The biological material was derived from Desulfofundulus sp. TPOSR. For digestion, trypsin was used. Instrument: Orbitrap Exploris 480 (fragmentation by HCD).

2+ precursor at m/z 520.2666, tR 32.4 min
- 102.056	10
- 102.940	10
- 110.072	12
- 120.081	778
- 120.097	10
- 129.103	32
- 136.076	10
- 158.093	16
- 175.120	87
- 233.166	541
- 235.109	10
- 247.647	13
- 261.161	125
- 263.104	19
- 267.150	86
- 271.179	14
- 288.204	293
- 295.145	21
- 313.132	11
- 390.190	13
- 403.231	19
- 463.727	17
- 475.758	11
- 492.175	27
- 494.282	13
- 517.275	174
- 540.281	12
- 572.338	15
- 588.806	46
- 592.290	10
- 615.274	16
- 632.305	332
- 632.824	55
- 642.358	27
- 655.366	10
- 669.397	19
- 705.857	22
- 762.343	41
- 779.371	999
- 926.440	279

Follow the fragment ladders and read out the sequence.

Taking the precursor at m/z 520.2666 with its charge of 2+, we get a neutral mass of 1038.519 Da.

y ladder from the C-terminus, baseline water + proton = 19.018:
y1 175.120: +156.102 = R
y2 288.204: +113.084 = L/I
y3 403.231: +115.027 = D
y4 517.275: +114.044 = N
y5 632.305: +115.030 = D
y6 779.371: +147.066 = F
y7 926.440: +147.069 = F
Beyond the last y ion, up to the whole peptide (MH+): 113.09 = L/I

LFFDNDLR is the matched peptide, and its calculated mass is 1038.513 Da. The ladders do not distinguish L from I.

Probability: 99%
Explained peaks:
175.120,y1
288.204,y2
403.231,y3
517.275,y4
632.305,y5
779.371,y6
390.190,y6²⁺
926.440,y7
463.727,y7²⁺
261.161,b2
158.093,y1-NH3
271.179,y2-NH3
615.274,y5-NH3
762.343,y6-NH3
233.166,a2
235.109,FD-CO internal
263.104,FD internal
267.150,FF-CO internal
295.145,FF internal
492.175,FDND internal
120.081,imm F